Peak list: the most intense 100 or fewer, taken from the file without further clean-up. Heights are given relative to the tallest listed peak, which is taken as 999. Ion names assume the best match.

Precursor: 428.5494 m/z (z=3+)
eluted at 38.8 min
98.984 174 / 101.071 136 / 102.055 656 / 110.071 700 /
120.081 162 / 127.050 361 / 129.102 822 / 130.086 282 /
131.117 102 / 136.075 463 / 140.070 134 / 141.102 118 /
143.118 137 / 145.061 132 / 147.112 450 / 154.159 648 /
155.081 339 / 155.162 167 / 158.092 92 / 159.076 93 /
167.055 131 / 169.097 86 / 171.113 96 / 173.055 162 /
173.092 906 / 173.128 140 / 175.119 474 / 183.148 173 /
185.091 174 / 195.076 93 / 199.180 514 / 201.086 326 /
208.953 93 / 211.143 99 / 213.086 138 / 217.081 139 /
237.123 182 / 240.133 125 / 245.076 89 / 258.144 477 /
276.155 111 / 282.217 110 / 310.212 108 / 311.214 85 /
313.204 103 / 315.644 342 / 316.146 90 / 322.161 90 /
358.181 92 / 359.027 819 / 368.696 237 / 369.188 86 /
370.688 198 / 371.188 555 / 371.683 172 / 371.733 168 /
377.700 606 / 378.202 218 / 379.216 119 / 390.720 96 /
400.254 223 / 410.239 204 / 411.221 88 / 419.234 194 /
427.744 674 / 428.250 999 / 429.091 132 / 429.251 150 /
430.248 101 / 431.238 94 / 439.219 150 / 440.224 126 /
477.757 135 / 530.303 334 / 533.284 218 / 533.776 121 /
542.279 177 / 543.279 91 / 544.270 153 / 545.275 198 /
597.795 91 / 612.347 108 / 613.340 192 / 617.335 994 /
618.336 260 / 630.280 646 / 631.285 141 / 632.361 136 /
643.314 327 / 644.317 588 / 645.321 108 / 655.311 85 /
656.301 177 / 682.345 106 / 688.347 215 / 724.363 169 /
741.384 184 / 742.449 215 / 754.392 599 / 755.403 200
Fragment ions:
102.06 → immonium E
110.07 → immonium H
158.09 → y1-NH3
173.09 → a2
175.12 → y1
201.09 → b2
368.70 → y7-H2O++
369.19 → y7-NH3++
377.70 → y7++
378.20 → y7++ isotope
477.76 → y9++
530.30 → y5
542.28 → y10++
597.80 → y11-H2O++
617.34 → y6
618.34 → y6 isotope
754.39 → y7
Ranking:
- AEESIHSGNALR (confidence 99%)
Modified residues: none | Monoisotopic mass: 1282.6266 Da | Precursor error: -0.2 ppm | Backbone bonds with an ion: 6 of 11 | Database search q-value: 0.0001 | Protein's organism: Saccharomyces cerevisiae | Order not shown by the fragments: A1-E2, S4-I5, G8-L11

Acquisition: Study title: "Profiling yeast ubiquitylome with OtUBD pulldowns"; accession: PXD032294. The sample analysed here came from Saccharomyces cerevisiae. Conditions of this sample: material: whole cell lysate, affinity pulldown eluate; medium: YPD; time: mid-exponential phase. Cleaved with trypsin. The data come from Q Exactive.